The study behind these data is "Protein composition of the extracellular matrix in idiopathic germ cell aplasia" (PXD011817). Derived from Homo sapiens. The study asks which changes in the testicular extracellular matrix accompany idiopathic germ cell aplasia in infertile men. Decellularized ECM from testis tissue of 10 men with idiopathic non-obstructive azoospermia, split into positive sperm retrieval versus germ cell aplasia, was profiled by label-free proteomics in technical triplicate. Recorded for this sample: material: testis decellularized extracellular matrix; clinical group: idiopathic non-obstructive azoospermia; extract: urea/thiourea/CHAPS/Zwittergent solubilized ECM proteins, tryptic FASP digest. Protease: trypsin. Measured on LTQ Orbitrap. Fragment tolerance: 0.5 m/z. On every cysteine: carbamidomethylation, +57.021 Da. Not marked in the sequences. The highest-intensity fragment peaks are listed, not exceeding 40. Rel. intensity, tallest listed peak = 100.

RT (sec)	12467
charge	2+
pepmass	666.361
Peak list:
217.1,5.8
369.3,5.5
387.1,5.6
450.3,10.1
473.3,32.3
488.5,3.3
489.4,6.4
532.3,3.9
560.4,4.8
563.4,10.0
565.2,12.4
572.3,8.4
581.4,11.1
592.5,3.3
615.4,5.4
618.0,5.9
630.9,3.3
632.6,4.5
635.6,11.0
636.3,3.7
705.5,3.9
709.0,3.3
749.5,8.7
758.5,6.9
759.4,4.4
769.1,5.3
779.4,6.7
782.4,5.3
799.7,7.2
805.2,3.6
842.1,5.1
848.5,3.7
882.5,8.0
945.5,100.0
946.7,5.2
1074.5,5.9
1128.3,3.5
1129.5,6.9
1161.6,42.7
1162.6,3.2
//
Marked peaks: b4-H2O (369.3), b4 (387.1), y4 (450.3), y8++ (473.3), y5 (563.4), b6-H2O (565.2), y10-H2O++ (572.3), y10++ (581.4), y11++ (630.9), y6 (749.5), y7 (848.5), b8 (882.5), y8 (945.5), y8 M+1 (946.7), y9 (1074.5), y10 (1161.6), y10 M+1 (1162.6)
Candidate peptides:
1) AVSEPVWITMAK (confident, 99%)
Formula: C61H98N14O17S
Theoretical neutral mass: 1330.6955 Da
Matched intensity: 70%
Bonds covered: 8 of 11
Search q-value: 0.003
Species: Homo sapiens
Stretches of unproven order: T9-K12